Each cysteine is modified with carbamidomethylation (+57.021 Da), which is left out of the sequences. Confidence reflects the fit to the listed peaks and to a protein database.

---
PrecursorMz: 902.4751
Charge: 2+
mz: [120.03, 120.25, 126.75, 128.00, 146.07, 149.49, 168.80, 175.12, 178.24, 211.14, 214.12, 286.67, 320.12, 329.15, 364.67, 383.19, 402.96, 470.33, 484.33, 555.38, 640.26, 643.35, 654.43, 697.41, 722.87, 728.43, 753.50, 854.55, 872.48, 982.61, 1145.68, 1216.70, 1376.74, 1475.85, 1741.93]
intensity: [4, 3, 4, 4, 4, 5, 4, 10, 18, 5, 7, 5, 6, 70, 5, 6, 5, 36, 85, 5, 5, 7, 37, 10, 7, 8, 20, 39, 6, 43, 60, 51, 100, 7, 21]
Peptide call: VNDVCAYQTVGIPIVR
Confidence: secure, 99%
Elemental formula: C79H130N22O24S
Calculated monoisotopic mass: 1802.9349 Da
Backbone bonds with an ion: 11 of 15
Source protein: phosphatidate phosphatase (LOC113496963, A0A7E5VVL8)
Organism: Trichoplusia ni
Precursor neutral mass: 1802.936 Da
Residues whose order the peaks leave open: V1-N2, G11-I12, P13-V15
Identified fragments: 175.12 -> y1, 211.14 -> internal IP, 214.12 -> b2, 329.15 -> b3, 484.33 -> y4, 654.43 -> y6, 753.50 -> y7, 854.55 -> y8, 982.61 -> y9, 1145.68 -> y10, 1216.70 -> y11, 1376.74 -> y12

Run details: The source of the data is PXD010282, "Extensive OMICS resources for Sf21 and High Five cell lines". Species listed for the study: Spodoptera frugiperda and Trichoplusia ni. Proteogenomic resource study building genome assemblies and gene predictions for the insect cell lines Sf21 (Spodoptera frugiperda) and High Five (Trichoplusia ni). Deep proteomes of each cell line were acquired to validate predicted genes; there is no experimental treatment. Conditions of this sample: strain: High Five; material: cells; extract: tryptic peptides, high pH reversed-phase prefractionated; method: MaxQuant Andromeda peak list, HCD FTMS. Digestion of the proteins employed trypsin. Charge deconvolution was applied to those fragments whose charge was readable.